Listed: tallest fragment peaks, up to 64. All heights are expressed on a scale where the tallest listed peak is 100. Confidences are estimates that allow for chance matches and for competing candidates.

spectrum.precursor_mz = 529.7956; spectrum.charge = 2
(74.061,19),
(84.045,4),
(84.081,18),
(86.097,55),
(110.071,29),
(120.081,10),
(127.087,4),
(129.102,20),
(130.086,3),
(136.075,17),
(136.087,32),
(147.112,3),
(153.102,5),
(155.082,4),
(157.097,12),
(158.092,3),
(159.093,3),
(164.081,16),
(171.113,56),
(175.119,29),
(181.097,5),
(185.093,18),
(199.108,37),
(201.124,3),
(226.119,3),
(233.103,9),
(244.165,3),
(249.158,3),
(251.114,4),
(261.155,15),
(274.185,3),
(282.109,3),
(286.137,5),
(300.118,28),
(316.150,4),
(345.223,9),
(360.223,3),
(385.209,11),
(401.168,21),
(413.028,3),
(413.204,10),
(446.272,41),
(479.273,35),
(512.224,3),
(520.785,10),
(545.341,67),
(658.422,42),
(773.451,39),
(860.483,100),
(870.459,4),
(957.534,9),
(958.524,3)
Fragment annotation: 175.119 (y1), 274.185 (y2), 345.223 (y3), 446.272 (y4), 545.341 (y5), 658.422 (y6), 773.451 (y7), 860.483 (y8), 957.534 (y9), 479.273 (y9^2), 199.108 (b2), 286.137 (b3), 401.168 (b4), 158.092 (y1-NH3), 181.097 (b2-H2O), 74.061 (a1), 171.113 (a2), 520.785 (precursor-H2O^2), 157.097 (internal PS-CO), 185.093 (internal PS), 201.124 (internal VT), 282.109 (internal PSD-H2O), 300.118 (internal PSD), 316.150 (internal SDI), 413.204 (internal PSDI), 86.097 (L/I immonium)
Top candidate: TPSDIVTAVR
Probability correct: 99%
PTMs: none
Chemical formula: C45H79N13O16
Error: -0.1 ppm
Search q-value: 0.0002
Order taken from the database: none

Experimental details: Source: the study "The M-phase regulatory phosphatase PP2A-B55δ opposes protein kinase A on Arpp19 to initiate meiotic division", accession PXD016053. Taxonomy: Xenopus laevis. Peptides were produced with trypsin as the protease. Run on Q Exactive Plus.